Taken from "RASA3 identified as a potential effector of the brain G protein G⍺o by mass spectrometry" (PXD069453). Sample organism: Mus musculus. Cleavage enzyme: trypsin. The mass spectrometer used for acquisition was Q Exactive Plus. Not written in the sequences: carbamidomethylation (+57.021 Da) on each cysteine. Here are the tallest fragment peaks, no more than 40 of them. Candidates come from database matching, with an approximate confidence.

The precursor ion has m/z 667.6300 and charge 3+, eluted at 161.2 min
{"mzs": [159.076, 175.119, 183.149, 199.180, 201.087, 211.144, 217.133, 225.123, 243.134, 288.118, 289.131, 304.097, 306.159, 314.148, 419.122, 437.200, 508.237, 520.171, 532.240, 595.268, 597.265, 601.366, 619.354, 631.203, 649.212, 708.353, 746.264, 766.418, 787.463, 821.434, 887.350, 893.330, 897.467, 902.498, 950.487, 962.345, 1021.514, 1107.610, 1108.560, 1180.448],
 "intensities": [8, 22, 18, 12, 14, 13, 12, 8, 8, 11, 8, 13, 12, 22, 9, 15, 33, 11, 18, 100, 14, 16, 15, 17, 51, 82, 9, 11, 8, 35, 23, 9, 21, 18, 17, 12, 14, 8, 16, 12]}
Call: [Carbamyl]-MEDTEPFSAELLSAMMR
Estimated probability: 0.85
Modified residues: carbamylation on the N-terminus; Monoisotopic mass: 1999.8689 Da; Precursor error: -0.4 ppm; Matched intensity: 69%; Bond coverage: 15 of 16; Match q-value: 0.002; From protein: Guanine nucleotide-binding protein G(o) subunit alpha (Gnao1, P18872); Measured neutral mass: 1999.868 Da; Stretches of unproven order: M1-E2
Labelled peaks: 159.076 [internal-SA]; 175.119 [y1]; 201.087 [internal-AE]; 225.123 [internal-EL-H2O]; 243.134 [internal-EL]; 288.118 [internal-SAE]; 289.131 [y2-NH3]; 304.097 [b2]; 306.159 [y2]; 419.122 [b3]; 437.200 [y3]; 508.237 [y4]; 520.171 [b4]; 532.240 [internal-PFSAE]; 595.268 [y5]; 631.203 [b5-H2O]; 649.212 [b5]; 708.353 [y6]; 746.264 [b6]; 821.434 [y7]; 893.330 [b7]; 950.487 [y8]; 1021.514 [y9]; 1180.448 [b10]